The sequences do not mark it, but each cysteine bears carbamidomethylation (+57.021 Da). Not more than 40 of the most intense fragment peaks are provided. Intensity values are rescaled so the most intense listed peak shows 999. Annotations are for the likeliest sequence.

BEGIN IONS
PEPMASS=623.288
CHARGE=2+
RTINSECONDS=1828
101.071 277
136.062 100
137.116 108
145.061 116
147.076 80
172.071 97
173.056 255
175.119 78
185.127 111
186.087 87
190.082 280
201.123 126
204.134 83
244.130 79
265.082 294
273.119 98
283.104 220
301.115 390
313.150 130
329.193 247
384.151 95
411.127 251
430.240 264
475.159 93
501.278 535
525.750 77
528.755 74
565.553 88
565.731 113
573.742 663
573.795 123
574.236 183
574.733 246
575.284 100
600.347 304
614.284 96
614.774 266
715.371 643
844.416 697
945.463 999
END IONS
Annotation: 945.463 y9+, 844.416 y8+, 715.371 y7+, 501.278 y5+, 301.115 b3+, 600.347 y6+, 101.071 imm(Q), 614.774 p-NH3++, 430.240 y4+, 173.056 b2+, 329.193 y3+, 283.104 b3-H2O+, 145.061 a2+, 273.119 a3+, 614.284 p-H2O++, 384.151 b4-H2O+, 186.087 int GQ, 175.119 y1+, 528.755 y10-NH3++
Hits:
1) N(deam)GQTEDVATGPR (0.98)
Share of listed intensity explained: 63% | Organism: Homo sapiens | Observed mass: 1244.561 Da | Stretches of unproven order: N1-G2, G10-P11

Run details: The sample was prepared from Homo sapiens. Recorded for this sample: material: cells; strain: 143B.TK- and its rho0 derivative (mixed); method: SILAC labelling, Q Exactive; silac mix: rho0 cells versus parental 143B.TK- cells; extract: TiO2 phosphopeptide enrichment. Proteolysis was carried out with trypsin. Precursor fragmentation: HCD.